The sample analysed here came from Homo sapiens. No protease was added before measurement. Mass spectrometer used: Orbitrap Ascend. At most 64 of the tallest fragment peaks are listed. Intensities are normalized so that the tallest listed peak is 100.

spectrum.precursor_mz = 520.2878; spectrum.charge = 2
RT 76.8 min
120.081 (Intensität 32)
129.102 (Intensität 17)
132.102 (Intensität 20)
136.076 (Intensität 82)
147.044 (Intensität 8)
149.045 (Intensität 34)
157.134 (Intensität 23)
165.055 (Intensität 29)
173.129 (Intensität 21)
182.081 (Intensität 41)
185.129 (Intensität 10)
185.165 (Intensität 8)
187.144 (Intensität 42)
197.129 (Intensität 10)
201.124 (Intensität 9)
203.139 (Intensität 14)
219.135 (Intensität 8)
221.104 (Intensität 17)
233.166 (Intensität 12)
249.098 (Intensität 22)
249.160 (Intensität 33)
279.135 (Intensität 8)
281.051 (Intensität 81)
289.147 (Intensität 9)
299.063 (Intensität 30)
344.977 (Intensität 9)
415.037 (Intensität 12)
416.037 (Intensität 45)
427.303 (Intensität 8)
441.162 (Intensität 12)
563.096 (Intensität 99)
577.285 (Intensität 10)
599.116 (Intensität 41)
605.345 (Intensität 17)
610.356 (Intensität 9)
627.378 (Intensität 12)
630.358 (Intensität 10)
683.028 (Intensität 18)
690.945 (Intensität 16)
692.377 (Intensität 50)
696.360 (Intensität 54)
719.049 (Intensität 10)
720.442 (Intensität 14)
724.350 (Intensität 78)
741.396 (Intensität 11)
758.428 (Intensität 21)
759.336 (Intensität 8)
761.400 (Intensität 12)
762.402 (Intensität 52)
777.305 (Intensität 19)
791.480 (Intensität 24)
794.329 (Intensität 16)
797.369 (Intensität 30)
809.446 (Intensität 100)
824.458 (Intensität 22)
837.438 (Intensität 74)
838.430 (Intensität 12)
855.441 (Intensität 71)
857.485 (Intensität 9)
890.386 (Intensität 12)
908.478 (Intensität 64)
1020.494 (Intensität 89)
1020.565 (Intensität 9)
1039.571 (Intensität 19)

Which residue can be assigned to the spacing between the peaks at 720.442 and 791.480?
Peak-to-peak difference 71.038; matches alanine (A), residue mass 71.037.

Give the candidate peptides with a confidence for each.
(pyro)-QHATRFIAL
ID confidence: very strong
Alternative assignments: none

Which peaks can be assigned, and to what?
120.081  imm(F)
132.102  y1
185.129  y2-H2O
203.139  y2
221.104  a2
249.098  b2
289.147  b5^2+
577.285  b5
696.360  a6
720.442  y6
724.350  b6
791.480  y7
809.446  a7
837.438  b7
908.478  b8
1039.571  precursor

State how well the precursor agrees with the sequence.
The mass error is 0.0 ppm, as the calculated m/z is 520.2878.

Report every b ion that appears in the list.
b2, b5, b6, b7 and b8.

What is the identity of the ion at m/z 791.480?
The ion y7 gives the peak at m/z 791.480; it corresponds to the last 7 residues (ATRFIAL), charge 1+.